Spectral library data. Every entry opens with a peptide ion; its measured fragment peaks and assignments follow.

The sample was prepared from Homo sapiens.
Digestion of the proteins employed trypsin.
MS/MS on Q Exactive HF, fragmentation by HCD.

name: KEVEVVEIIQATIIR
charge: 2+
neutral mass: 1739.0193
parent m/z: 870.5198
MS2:
129.102	42.75
175.119	15.85 = y1+
183.149	12.91
185.165	7.86
201.123	5.29 = int. EV-CO
210.025	6.34
213.123	6.92
229.118	14.36 = int. EV
240.134	30.97 = b2-H2O+
258.145	17.84 = b2+
288.203	5.19 = y2+
304.015	5.74
328.187	10.30 = int. VEV
329.218	6.48 = a3+
339.203	11.59 = b3-H2O+
357.213	30.99 = b3+
358.161	7.55 = int. EVE
457.230	6.28 = int. EVEV
468.245	11.60 = b4-H2O+
486.256	18.73 = b4+
502.335	9.64 = y4+
557.330	16.64 = a5+
567.314	11.99 = b5-H2O+
573.372	14.48 = y5+
585.324	31.32 = b5+
656.398	7.05 = a6+
684.393	21.92 = b6+
701.430	29.02 = y6+
813.435	15.51 = b7+
814.514	49.32 = y7+
862.008	8.81 = prec-NH3++
926.519	17.32 = b8+
927.600	37.99 = y8+
1039.606	9.10 = b9+
1056.640	82.67 = y9+
1155.709	100.00 = y10+
1254.777	43.41 = y11+
1383.821	38.80 = y12+
1482.888	35.63 = y13+
1611.933	15.61 = y14+
Conf.: 99%

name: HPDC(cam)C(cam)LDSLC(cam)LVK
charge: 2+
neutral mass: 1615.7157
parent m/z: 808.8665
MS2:
120.081	20.32
129.102	57.48 = y1-H2O+
130.086	34.44 = y1-NH3+
133.043	27.85 = imm C(cam)
136.076	28.30
147.113	62.69 = y1+
160.043	13.23
175.119	21.06
175.144	13.96
178.053	81.76
185.165	13.92
201.123	19.62
210.025	100.00
214.118	18.52
234.135	17.47
235.119	88.90 = b2+
246.181	29.61 = y2+
297.156	13.38
304.024	14.18
313.186	13.64
315.166	18.98
318.177	13.17
332.136	36.87 = b3-H2O+
431.262	13.12
447.255	36.05
497.284	22.68
519.295	15.49 = y4+
631.320	14.27
676.326	14.07
719.411	19.38 = y6+
740.333	24.50 = y12++
740.838	27.23 = y12++ iso1
776.895	40.76
787.879	16.03
791.364	14.47
799.857	61.20 = prec-H2O++
1029.567	13.05
1046.508	16.75
1189.599	13.40
1382.607	31.22 = y11+
Conf.: 99%